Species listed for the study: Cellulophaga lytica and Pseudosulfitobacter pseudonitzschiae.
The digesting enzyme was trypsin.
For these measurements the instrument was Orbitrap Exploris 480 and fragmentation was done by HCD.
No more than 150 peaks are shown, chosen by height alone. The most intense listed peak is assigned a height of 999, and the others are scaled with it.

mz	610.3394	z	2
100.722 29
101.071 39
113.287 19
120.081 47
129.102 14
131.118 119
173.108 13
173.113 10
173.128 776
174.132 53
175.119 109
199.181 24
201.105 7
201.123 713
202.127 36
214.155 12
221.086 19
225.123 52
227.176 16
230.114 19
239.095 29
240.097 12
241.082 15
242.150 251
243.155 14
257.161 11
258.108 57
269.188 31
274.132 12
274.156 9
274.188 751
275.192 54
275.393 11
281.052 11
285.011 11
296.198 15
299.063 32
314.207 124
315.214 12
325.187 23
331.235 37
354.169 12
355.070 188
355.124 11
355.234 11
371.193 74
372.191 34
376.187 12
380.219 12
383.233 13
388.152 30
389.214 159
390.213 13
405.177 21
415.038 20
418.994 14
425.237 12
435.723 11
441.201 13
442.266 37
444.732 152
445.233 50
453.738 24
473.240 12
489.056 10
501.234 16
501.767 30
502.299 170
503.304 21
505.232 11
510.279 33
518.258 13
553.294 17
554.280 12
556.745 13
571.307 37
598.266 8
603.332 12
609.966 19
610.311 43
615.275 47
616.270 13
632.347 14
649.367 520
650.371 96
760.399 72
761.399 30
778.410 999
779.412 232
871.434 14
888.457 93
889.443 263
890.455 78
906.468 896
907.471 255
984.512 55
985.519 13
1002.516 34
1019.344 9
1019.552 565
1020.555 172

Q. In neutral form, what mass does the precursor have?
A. Taking the proton mass 1.00728 off the m/z and then multiplying by 2 gives 1218.664 Da.

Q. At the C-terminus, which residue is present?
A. R, that is, arginine.

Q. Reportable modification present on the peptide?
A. No modifications to list.

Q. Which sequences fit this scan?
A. SLLQEFLDVR
Probability correct: 99%
Alternative assignments: nothing close

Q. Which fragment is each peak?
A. imm. Q 101.071, imm. F 120.081, a2 173.128, a2+i 174.132, y1 175.119, internal LL-CO 199.181, b2 201.123, b2+i 202.127, internal LQ-CO 214.155, internal LL 227.176, internal QE-CO 230.114, internal QE-H2O 240.097, internal LQ 242.150, internal LQ+i 243.155, y2-NH3 257.161, internal QE 258.108, y2 274.188, y2+i 275.192, b3-H2O 296.198, b3 314.207, b3+i 315.214, y5^2 325.187, internal LLQ 355.234, internal LQE 371.193, y3-NH3 372.191, internal FLD 376.187, y3 389.214, internal QEF 405.177, b4-NH3 425.237, b4 442.266, y7-H2O^2 444.732, y7-H2O^2+i 445.233, y7^2 453.738, y8-NH3^2 501.767, y4 502.299, y4+i 503.304, internal EFLD 505.232, y8^2 510.279, internal LQEF 518.258, b5-H2O 553.294, b5-NH3 554.280, b5 571.307, y5 649.367, y5+i 650.371, y6-H2O 760.399, y6-H2O+i 761.399, y6 778.410, y6+i 779.412, y7-H2O 888.457, y7-NH3 889.443, y7 906.468, y7+i 907.471, y8 1019.552, y8+i 1020.555

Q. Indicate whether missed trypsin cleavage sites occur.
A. Count: 0.

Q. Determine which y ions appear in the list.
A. y1, y2, y3, y4, y5, y6, y7 and y8.

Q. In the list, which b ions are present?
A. b2, b3, b4 and b5.

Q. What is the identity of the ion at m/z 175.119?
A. The m/z 175.119 peak is y1, meaning the last residue (R), charge 1+.